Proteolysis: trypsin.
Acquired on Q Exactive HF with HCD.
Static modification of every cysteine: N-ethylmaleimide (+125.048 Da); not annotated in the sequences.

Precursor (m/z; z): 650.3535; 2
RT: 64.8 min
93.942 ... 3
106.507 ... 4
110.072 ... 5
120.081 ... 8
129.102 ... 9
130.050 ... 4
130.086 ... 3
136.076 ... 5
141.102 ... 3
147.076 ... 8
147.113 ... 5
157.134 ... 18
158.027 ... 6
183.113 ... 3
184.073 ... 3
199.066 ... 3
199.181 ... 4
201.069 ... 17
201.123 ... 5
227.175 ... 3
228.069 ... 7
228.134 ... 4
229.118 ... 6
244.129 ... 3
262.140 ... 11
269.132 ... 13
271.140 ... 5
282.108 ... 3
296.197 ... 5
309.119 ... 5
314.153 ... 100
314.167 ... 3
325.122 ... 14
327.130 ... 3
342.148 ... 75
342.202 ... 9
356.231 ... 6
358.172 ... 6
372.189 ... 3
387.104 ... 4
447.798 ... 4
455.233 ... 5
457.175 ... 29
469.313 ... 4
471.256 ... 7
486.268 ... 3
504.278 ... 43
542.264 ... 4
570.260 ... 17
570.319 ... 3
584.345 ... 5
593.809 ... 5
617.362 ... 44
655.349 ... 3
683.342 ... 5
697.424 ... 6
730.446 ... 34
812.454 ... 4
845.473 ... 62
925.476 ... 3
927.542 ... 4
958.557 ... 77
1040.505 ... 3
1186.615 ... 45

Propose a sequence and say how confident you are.
ICLDILK[GG]DK [99%]

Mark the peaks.
y1-H2O at 129.10, y1-NH3 at 130.09, y1 at 147.11, internal IL-CO at 199.18, internal LD-CO at 201.12, internal IL at 227.18, internal LD at 229.12, y2-H2O at 244.13, y2 at 262.14, a2 at 314.15, b2 at 342.15, internal LDI at 342.20, internal LK[GG] at 356.23, internal K[GG]D at 358.17, b3 at 455.23, internal CLD at 457.18, internal ILK[GG] at 469.31, internal LK[GG]D at 471.26, y3-H2O at 486.27, y3 at 504.28, a4 at 542.26, b4 at 570.26, y8 2+ at 593.81, y4 at 617.36, a5 at 655.35, b5 at 683.34, y5 at 730.45, y6 at 845.47, y7 at 958.56, y8 at 1186.62

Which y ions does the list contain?
y1, y2, y3, y4, y5, y6, y7 and y8.